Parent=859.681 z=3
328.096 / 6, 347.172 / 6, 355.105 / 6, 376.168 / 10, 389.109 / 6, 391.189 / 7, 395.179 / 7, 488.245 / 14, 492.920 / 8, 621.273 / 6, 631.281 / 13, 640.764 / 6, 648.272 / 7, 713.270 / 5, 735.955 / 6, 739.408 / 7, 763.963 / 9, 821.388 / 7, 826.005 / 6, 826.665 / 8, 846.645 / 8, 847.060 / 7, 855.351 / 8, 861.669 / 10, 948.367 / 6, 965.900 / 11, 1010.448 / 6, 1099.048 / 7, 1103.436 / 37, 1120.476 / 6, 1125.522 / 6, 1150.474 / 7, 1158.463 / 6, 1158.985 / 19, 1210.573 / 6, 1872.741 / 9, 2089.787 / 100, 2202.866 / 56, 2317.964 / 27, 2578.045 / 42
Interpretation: TC(cam)LIC(cam)GDEASGC(cam)HYGALTC(cam)GSC(cam)K
Estimated confidence: possible, 60%
Close rivals: other [possible, 40%]
Neutral mass: 2576.021 Da
Ions assigned: 1872.741 is y17, 2089.787 is y19 +C(cam)G, 2202.866 is y20 +I, 1158.463 is y21^2 +L, 488.245 is b4, 648.272 is b5 +C(cam), 376.168 is y3-H2O, 347.172 is a3

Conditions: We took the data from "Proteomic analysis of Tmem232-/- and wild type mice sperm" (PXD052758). The sample material stems from Mus musculus. Conditions of this sample: material: sperm from caudal epididymis; time: 8 weeks old; multiplexed genotypes: Tmem232 knockout and wild type. Proteins were subjected to digestion with trypsin. Mass spectrometer: timsTOF Pro. Fragment peaks have been charge-reduced to 1+ wherever their charge could be determined.